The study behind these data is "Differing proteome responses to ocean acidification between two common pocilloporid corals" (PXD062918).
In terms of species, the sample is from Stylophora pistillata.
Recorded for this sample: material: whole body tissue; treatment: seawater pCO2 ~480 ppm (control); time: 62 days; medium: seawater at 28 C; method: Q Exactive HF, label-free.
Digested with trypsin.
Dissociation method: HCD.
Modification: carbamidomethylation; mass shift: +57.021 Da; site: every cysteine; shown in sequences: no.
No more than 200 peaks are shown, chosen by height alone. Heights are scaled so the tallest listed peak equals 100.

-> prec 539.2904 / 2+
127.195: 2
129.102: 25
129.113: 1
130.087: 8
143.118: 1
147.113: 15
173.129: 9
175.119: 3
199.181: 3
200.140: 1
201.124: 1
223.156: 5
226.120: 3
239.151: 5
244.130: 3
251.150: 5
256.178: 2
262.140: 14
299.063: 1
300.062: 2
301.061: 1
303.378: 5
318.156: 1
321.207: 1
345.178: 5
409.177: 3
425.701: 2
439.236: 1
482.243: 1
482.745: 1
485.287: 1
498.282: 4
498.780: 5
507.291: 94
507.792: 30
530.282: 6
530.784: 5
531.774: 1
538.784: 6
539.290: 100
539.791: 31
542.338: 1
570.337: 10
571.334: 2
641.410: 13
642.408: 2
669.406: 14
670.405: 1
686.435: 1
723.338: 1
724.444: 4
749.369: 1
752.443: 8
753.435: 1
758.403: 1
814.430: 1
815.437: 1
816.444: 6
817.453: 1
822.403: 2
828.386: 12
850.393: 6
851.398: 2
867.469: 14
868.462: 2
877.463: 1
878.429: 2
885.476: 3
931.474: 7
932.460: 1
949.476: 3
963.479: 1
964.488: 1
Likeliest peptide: VRVTNVM[Oxidation]DK
Confidence: secure
Mods: oxidation on M7; Elemental formula: C44H80N14O15S; Monoisotopic mass: 1076.5648 Da; Mass error: +1.3 ppm; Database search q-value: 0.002; From protein: Dolichyl-diphosphooligosaccharide--protein glycosyltransferase subunit 2 (RPN2, A0A2B4SHX5); Protein positions: 290-298; Organism: Stylophora pistillata
Peak identities: 147.11 y1, 262.14 y2, 409.18 y3, 723.34 y6, 822.40 y7, 256.18 b2, 570.34 b5, 669.41 b6, 816.44 b7, 931.47 b8, 129.10 y1-H2O, 130.09 y1-NH3, 244.13 y2-H2O, 345.18 y3-CH4SO, 758.40 y7-CH4SO, 239.15 b2-NH3, 752.44 b7-CH4SO, 867.47 b8-CH4SO, 542.34 a5, 641.41 a6, 507.29 precursor-CH4SO^2+, 530.28 precursor-H2O^2+, 539.29 precursor^2+, 129.11 immonium R, 507.79 precursor-CH4SO^2+ 13C, 530.78 precursor-H2O^2+ 13C, 539.79 precursor^2+ 13C, 642.41 a6 13C, 670.41 b6 13C, 817.45 b7 13C